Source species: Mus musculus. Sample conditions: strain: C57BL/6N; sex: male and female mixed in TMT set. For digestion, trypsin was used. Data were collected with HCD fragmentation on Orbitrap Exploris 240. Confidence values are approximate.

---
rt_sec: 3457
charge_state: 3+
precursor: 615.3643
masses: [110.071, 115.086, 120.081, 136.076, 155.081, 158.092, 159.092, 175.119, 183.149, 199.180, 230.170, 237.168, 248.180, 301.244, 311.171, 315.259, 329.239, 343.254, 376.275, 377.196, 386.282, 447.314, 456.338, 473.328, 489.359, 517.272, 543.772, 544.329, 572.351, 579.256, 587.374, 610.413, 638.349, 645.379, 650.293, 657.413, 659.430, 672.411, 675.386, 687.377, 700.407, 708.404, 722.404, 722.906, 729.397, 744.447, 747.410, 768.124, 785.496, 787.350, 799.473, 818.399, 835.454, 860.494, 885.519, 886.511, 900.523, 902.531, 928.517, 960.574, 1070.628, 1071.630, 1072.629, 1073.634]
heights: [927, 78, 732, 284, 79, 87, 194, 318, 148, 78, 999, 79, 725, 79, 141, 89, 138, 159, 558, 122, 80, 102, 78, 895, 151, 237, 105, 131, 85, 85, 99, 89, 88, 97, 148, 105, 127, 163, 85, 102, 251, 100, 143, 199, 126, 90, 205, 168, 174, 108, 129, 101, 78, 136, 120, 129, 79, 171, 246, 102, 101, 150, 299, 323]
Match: (tmt)-SLETSLVPLSDPK(tmt)
Assignment confidence: 98%
Modified residues: a TMT 6/10/11-plex tag on the N-terminus and a TMT 6/10/11-plex tag on K13 | Molecular formula: C77[13C]8H144N16[15N]2O26 | Precursor mass error: +0.1 ppm | Cleavages seen: 6 of 12 | Protein match: Galactokinase (Galk1, Q9R0N0) | Residues: 205-217 | Protein's organism: Mus musculus | Observed mass: 1843.071 Da
Fragment ions: y1 at 376.275 | y2 at 473.328 | y2++ at 237.168 | y4 at 675.386 | y6 at 885.519 | b5 at 747.410 | b6 at 860.494 | b5-H2O at 729.397 | tag ion at 230.170